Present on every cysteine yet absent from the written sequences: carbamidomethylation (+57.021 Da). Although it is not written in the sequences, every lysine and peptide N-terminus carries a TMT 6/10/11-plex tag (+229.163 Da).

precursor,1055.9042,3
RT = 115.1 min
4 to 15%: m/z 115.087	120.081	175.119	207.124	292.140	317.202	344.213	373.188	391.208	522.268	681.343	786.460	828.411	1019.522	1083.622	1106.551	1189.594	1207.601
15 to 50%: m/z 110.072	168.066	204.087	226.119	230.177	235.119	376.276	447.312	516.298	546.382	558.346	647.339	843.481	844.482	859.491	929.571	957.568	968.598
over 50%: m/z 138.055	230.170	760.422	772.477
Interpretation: NTAMLVCSTPQFPHGVIDPVPEVAK - high
Chemical formula: C136[13C]8H231N33[15N]2O40S2; Theoretical neutral mass: 3164.6768 Da; Mass error: +4.4 ppm; Intensity explained: 68%; Cleavages seen: 14 of 24; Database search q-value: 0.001; Protein: Sphingosine-1-phosphate lyase 1 (SGPL1, O95470); Position in protein: 279-303; Organism: Homo sapiens; Neutral mass: 3164.691 Da
Matched peaks: 230.170 [tag ion], 772.477 [y5], 760.422 [b5], 647.339 [b4], 376.276 [y1], 859.491 [b6], 968.598 [y7], 110.072 [immonium H], 235.119 [int(PH)], 226.119 [int(PQ)], 447.312 [y2], 546.382 [y3], 516.298 [b3], 1207.601 [b9], 344.213 [b1], 120.081 [immonium F], 207.124 [int(PH-CO)], 1019.522 [b7], 1083.622 [y8], 292.140 [int(PHG)], 1189.594 [b9-H2O], 391.208 [int(PHGV)], 1106.551 [b8], 373.188 [int(LVC)]

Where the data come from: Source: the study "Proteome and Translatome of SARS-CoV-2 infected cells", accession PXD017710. Species of origin: Homo sapiens. Sample details: run type: fraction series; material: cells; fraction: 7. Protease: trypsin. Fragmentation was carried out by HCD, with Q Exactive HF as the instrument.